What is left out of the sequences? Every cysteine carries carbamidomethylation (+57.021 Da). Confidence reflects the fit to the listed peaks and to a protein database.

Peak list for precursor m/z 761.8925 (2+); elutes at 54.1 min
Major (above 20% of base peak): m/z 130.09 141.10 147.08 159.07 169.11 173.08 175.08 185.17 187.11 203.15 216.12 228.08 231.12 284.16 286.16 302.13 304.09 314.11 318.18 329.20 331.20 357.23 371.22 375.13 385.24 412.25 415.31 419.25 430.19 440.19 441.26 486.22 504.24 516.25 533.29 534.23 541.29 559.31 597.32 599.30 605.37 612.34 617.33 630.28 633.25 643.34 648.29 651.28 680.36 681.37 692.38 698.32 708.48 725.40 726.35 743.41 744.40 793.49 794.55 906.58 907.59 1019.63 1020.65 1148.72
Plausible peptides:
  SDTAEIILFNTGNK - near certain
Modifications: none; Chemical formula: C66H107N17O24; Monoisotopic mass: 1521.7675 Da; Mass error: +1.9 ppm; Matched intensity: 46%; Backbone bonds with an ion: 11 of 13; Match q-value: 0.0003; Protein's organism: Trypanosoma brucei; Order not shown by the fragments: S1-D2, G12-N13
Assigned peaks:
y1	147.08
y3	318.18
y4	419.25
y5	533.29
y6	680.36
y7	793.49
y8	906.58
y9	1019.63
y10	1148.72
b2	203.15
b3	304.09
b4	375.13
b5	504.24
b6	617.33
y5-NH3	516.25
b2-H2O	185.17
b3-H2O	286.16
b4-H2O	357.23
b5-H2O	486.22
b6-H2O	599.30
a2	175.08
y6 13C	681.37
y7 13C	794.55
y8 13C	907.59
y9 13C	1020.65

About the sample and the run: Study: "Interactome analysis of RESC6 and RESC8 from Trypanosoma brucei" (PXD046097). Organism(s): Trypanosoma brucei. The sample: strain: procyclic form 29-13; material: mitochondrial extract; extract: streptavidin pulldown of biotinylated proteins; genotype: RESC6-TurboID, RESC14 RNAi. Cleavage enzyme: trypsin. Acquisition details: instrument Orbitrap Fusion Lumos, fragmentation HCD. Fragment tolerance: 0.5 m/z.